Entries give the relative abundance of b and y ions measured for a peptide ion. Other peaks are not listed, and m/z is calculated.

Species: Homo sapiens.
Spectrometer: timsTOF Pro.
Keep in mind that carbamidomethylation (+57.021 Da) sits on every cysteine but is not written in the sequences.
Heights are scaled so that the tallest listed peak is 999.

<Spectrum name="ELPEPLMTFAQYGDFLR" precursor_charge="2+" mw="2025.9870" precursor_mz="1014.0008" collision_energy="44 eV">
<mz_array>607.320 679.366 770.383 810.407 911.454 969.479 1116.547 1217.595 1348.635 1420.682 1558.772</mz_array>
<intensity_array>749 565 486 315 355 683 749 841 999 118 579</intensity_array>
<ion>"y5" "b6" "y6" "b7" "b8" "y8" "y9" "y10" "y11" "b12" "y13"</ion>
</Spectrum>

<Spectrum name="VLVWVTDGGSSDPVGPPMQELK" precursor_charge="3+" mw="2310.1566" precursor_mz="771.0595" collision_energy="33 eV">
<mz_array>548.297 605.810 698.424 745.391 842.444 899.466 1014.525 1095.587</mz_array>
<intensity_array>999 694 435 279 506 487 214 707</intensity_array>
<ion>"y10^2" "y11^2" "b6" "y6" "y7" "y8" "b10" "y10"</ion>
</Spectrum>

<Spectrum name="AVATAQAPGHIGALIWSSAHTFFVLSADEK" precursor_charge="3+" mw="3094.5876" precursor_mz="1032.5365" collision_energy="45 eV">
<mz_array>542.293 549.251 573.307 613.330 662.336 682.846 761.404 904.464 1242.140 1371.774</mz_array>
<intensity_array>366 398 772 463 755 999 520 641 820 609</intensity_array>
<ion>"b6" "y5" "b13^2" "b7" "y6" "y12^2" "y7" "b10" "y23^2" "b15"</ion>
</Spectrum>

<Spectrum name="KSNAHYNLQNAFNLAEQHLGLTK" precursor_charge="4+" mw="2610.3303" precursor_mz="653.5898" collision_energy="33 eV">
<mz_array>361.245 408.193 528.765 531.350 538.273 555.319 612.341 621.305 668.409 685.875 694.839 721.394 796.468 815.379 925.510 928.464 996.547 1109.631 1198.609</mz_array>
<intensity_array>523 217 758 564 341 570 999 799 546 452 711 517 276 323 370 370 752 53 500</intensity_array>
<ion>"y3" "b7^2" "b9^2" "y5" "b5" "y10^2" "y11^2" "b11^2" "y6" "y12^2" "b12^2" "y13^2" "y7" "b7" "y8" "b8" "y9" "y10" "y21^2"</ion>
</Spectrum>

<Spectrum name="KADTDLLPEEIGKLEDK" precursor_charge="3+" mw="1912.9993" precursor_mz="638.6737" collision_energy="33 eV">
<mz_array>427.735 504.266 531.241 579.306 644.325 689.383 692.390 757.409 802.467 931.509 983.504 1060.552 1112.547 1157.605</mz_array>
<intensity_array>146 929 736 999 818 450 380 905 339 654 409 789 310 368</intensity_array>
<ion>"b8^2" "y4" "b5" "y10^2" "b6" "y6" "y12^2" "b7" "y7" "y8" "b9" "y9" "b10" "y10"</ion>
</Spectrum>

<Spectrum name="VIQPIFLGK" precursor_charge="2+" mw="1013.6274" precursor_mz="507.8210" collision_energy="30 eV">
<mz_array>317.218 464.287 577.371 674.424 802.482 915.566</mz_array>
<intensity_array>816 725 718 999 563 633</intensity_array>
<ion>"y3" "y4" "y5" "y6" "y7" "y8"</ion>
</Spectrum>

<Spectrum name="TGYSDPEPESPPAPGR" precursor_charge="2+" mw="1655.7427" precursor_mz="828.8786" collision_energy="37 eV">
<mz_array>329.193 409.172 497.283 524.199 594.336 681.368 750.294 810.410 907.463 976.389 1063.422 1133.559 1160.474 1335.618</mz_array>
<intensity_array>556 367 566 413 362 540 306 907 999 423 270 357 454 260</intensity_array>
<ion>"y3" "b4" "y5" "b5" "y6" "y7" "b7" "y8" "y9" "b9" "b10" "y11" "b11" "y13"</ion>
</Spectrum>

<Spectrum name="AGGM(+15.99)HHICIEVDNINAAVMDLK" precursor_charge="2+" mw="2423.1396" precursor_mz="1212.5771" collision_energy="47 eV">
<mz_array>375.224 506.264 747.407 861.450 1088.577</mz_array>
<intensity_array>522 666 999 927 603</intensity_array>
<ion>"y3" "y4" "y7" "y8" "y10"</ion>
</Spectrum>